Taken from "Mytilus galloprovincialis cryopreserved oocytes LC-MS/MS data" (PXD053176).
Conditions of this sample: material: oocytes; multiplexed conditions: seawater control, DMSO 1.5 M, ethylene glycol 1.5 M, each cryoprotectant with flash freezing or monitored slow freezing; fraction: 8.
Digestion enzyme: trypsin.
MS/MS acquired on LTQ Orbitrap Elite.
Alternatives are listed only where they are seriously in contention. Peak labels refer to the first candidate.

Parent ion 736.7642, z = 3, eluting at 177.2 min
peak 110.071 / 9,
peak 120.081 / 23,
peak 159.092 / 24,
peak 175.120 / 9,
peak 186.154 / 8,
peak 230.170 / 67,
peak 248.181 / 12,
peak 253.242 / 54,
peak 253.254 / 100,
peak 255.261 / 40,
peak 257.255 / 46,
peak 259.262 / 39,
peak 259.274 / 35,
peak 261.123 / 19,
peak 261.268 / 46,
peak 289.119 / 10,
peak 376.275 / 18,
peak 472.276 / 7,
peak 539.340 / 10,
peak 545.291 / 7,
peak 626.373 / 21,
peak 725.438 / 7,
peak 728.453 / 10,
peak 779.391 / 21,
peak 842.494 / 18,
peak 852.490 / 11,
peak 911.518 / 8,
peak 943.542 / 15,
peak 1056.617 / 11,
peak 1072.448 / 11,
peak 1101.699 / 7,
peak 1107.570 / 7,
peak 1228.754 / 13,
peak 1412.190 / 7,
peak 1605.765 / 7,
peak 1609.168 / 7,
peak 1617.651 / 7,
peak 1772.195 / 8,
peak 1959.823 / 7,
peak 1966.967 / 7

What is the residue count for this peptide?
16 residues in total.

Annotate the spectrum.
159.09 (imm. W) | 230.17 (whole tag) | 376.28 (y1) | 539.34 (y2) | 626.37 (y3) | 725.44 (y4) | 728.45 (b6) | 842.49 (b7) | 911.52 (y5) | 943.54 (b8) | 1056.62 (b9)

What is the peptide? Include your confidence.
* [TMT6plex]-LLGGTGNTLQLWVSYK[TMT6plex] | 0.99

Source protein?
Sortilin-related receptor (MGAL_10B015520, A0A8B6DU92), residues 305 to 320.

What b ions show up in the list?
b6, b7, b8 and b9.